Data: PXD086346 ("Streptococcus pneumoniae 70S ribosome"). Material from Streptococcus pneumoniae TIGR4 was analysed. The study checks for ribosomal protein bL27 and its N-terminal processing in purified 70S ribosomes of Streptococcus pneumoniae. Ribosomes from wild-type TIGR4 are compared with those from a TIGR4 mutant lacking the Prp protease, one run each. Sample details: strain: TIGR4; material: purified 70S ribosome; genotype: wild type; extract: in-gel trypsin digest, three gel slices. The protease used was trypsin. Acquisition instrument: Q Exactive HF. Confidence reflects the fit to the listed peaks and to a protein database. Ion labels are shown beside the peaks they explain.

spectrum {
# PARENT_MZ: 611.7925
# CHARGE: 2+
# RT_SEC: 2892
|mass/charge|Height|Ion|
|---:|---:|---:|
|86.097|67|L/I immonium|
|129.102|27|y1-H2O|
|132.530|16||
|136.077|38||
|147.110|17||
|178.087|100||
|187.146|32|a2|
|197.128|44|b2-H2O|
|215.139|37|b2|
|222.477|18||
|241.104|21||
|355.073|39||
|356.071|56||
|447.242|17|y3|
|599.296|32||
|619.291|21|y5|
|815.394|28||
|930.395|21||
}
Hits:
  LTEIM(+15.99)GDNWK (90%)
Modified residues: oxidation on M5; Theoretical neutral mass: 1221.5700 Da; Explained intensity: 39%; Bonds covered: 3 of 9; From protein: Cell division protein FtsX (ftsX, Q8DQH3); Protein positions: 115-124; Taxon: Streptococcus pneumoniae; Measured neutral mass: 1221.570 Da; Order not shown by the fragments: L1-T2, E3-M5, G6-D7, N8-K10